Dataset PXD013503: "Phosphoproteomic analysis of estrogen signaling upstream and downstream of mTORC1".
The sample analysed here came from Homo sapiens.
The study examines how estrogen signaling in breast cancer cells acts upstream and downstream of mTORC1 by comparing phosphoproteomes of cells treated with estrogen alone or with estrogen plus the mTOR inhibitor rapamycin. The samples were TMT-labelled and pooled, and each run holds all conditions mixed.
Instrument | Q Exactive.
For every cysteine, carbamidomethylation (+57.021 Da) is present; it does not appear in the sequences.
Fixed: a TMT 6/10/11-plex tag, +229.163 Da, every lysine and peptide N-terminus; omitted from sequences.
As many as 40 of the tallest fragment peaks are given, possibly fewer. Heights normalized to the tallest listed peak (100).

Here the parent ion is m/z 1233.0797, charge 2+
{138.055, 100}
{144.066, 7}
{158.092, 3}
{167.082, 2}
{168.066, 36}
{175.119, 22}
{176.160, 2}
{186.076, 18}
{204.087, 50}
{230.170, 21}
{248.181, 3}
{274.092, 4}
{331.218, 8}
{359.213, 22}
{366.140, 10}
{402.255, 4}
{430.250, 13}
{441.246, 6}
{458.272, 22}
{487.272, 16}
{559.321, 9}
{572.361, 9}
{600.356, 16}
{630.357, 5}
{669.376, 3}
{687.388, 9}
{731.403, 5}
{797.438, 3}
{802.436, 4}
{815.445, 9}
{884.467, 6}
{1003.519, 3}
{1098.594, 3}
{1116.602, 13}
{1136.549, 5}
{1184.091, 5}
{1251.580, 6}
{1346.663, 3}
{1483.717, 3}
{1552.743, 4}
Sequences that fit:
1. EAGLSQS(+79.97)HDDLSNATATPSVR (confidence 0.99)
Mods: phosphorylation on S7
Monoisotopic mass: 2464.1434 Da
Error: +0.6 ppm
Source protein: Phospholipid transfer protein C2CD2L (C2CD2L, O14523)
Position in protein: 656-676
Taxon: Homo sapiens
Assignments: y1-NH3 at 158.092, y1 at 175.119, intact tag at 230.170, a1 at 331.218, b1 at 359.213, a2 at 402.255, b2 at 430.250, y4-NH3 at 441.246, y4 at 458.272, b3 at 487.272, y5 at 559.321, a4 at 572.361, b4 at 600.356, y6 at 630.357, b5-H2O at 669.376, b5 at 687.388, y7 at 731.403, b6-H2O at 797.438, y8 at 802.436, b6 at 815.445, b7-H3PO4 at 884.467, y10 at 1003.519, y11-H2O at 1098.594, y11 at 1116.602, b9-H3PO4 at 1136.549, parent-H3PO4 2+ at 1184.091, b10-H3PO4 at 1251.580, y13 at 1346.663, y14 at 1483.717, y15-H3PO4 at 1552.743